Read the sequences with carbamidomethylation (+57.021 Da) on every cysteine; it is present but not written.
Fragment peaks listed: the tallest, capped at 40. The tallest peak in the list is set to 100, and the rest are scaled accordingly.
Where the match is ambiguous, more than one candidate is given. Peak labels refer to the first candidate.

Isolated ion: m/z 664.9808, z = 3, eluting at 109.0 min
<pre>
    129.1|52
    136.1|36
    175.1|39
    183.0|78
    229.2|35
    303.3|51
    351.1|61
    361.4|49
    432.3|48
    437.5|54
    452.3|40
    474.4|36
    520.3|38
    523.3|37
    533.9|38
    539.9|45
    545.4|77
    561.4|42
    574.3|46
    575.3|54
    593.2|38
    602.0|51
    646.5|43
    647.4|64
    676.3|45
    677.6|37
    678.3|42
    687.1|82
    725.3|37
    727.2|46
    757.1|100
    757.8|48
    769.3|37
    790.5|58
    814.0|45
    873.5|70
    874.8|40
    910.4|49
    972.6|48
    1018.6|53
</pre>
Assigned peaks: 175.1 [y1 +R]; 303.3 [y2 +Q]; 432.3 [y3 +E]; 545.4 [y4 +I]; 676.3 [y5 +M]; 790.5 [y6 +N]; 1018.6 [y8 +VE]; 574.3 [y9^2 +K]; 687.1 [y11^2 +PE]; 725.3 [b13^2]; 523.3 [b6-H3PO4]
Peptide: GDPLGT(+79.97)PEKVENMIEQR (0.99)
Mods: phosphorylation on T6; Calculated mass: 1991.9024 Da; Explained intensity: 29%; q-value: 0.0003; Protein: Probable DNA-binding protein SNT1 (SNT1, P25357); Location: 791-807; Species: Saccharomyces cerevisiae; Residues the ladder does not order: G1-T6, P7-E8, V10-E11

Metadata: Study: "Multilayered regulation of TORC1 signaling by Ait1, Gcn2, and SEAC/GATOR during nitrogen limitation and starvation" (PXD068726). This sample is of Saccharomyces cerevisiae origin. enzyme=trypsin. Recorded on Orbitrap Fusion Lumos. MS2 resolution: low (0.5 m/z tolerance).